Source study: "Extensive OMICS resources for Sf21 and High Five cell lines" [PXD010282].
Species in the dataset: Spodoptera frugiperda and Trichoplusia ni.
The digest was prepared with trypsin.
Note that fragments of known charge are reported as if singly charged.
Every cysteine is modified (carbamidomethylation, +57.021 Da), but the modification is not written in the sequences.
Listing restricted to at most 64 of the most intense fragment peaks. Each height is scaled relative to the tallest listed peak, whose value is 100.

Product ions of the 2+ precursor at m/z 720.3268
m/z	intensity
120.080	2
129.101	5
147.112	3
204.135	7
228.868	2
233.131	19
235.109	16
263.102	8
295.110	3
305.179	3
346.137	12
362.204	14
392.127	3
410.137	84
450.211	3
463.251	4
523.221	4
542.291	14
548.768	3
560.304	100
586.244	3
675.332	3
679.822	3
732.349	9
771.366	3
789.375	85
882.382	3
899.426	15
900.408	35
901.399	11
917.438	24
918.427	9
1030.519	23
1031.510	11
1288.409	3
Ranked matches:
1. DFM[Oxidation]IQGGDPTGTGK	0.99
PTMs: oxidation on M3; Formula: C60H94N16O23S; Intensity explained: 87%; Bond coverage: 12 of 13; Order not fixed by the main ion series: D1-F2
Ions assigned: {"y1": 147.112, "y2": 204.135, "y3": 305.179, "y4": 362.204, "y5": 463.251, "y6": 560.304, "y7": 675.332, "y8": 732.349, "y9": 789.375, "y10": 917.438, "y11": 1030.519, "b2": 263.102, "b3": 410.137, "b4": 523.221, "y1-H2O": 129.101, "y6-H2O": 542.291, "y9-H2O": 771.366, "y10-H2O": 899.426, "y10-NH3": 900.408, "y10-H2O(2+)": 450.211, "b3-CH4SO": 346.137, "b3-H2O": 392.127, "a2": 235.109, "int(FM[Oxidation])": 295.110, "F immonium": 120.080}